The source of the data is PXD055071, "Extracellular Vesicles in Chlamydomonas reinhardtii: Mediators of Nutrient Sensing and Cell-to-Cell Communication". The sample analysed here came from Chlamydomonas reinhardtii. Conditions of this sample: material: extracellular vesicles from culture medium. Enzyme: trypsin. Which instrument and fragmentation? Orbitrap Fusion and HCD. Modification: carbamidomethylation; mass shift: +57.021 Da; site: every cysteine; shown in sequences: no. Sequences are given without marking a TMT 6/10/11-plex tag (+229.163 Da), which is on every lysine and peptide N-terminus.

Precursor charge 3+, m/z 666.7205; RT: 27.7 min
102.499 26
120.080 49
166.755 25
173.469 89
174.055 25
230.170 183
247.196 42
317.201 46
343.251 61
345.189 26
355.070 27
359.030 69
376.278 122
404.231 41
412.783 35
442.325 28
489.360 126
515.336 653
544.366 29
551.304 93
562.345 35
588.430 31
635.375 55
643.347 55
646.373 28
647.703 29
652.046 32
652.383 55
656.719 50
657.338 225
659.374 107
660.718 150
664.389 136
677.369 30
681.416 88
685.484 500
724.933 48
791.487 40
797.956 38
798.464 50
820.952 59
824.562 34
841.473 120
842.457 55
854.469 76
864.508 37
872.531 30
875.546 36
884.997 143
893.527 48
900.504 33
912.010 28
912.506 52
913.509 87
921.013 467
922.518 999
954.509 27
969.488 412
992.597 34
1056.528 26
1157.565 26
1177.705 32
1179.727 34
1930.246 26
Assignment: SSFLW[+3.9949]DSTRPVLK (90%)
Modifications: oxidation to kynurenine on W5; Molecular formula: C86[13C]8H150N20[15N]2O25; Calculated mass: 1997.1352 Da; Mass error: +2.3 ppm; Backbone bonds with an ion: 12 of 12; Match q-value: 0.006; Taxon: Chlamydomonas reinhardtii; Precursor neutral mass: 1997.140 Da; Order taken from the database: none
Ions assigned:
376.278 → y1
489.360 → y2
588.430 → y3
685.484 → y4
515.336 → y7²⁺
797.956 → y11²⁺
841.473 → y12²⁺
317.201 → b1
404.231 → b2
551.304 → b3
664.389 → b4
854.469 → b5
969.488 → b6
1056.528 → b7
1157.565 → b8
657.338 → b9²⁺
824.562 → y5-NH3
412.783 → y5-NH3²⁺
659.374 → y9-NH3²⁺
646.373 → b4-H2O
660.718 → p-H2O³⁺
345.189 → int. STR
120.080 → F immonium
230.170 → intact tag
798.464 → y11²⁺ 13C